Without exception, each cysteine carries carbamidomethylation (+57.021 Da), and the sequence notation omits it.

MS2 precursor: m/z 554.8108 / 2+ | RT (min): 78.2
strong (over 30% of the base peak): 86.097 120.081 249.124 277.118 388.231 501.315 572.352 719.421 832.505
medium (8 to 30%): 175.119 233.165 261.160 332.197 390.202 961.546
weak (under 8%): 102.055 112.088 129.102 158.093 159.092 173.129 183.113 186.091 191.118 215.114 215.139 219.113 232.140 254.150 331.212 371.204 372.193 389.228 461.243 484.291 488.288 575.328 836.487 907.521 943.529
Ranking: {"EFFAILVNR": 0.50, "FEFAILVNR": 0.40, "EFFIALVNR": 0.05}
Two adjacent residues could be the other way round.
Observed mass: 1107.607 Da
Fragment annotation (best match): y1 = 175.119; y3 = 388.231; y4 = 501.315; y7 = 832.505; b2 = 277.118; y1-NH3 = 158.093; y3-NH3 = 371.204; y4-NH3 = 484.291; a1 = 102.055; a2 = 249.124; internal FA-CO = 191.118; internal FA = 219.113; internal FAI = 332.197; imm(L/I) = 86.097; imm(R-NH3) = 112.088; imm(F) = 120.081

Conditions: The analysed material came from Dreissena polymorpha. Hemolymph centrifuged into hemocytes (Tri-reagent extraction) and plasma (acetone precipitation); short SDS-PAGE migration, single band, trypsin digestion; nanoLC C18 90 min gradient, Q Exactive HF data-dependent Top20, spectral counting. For digestion, trypsin was used. Acquired on Q Exactive HF.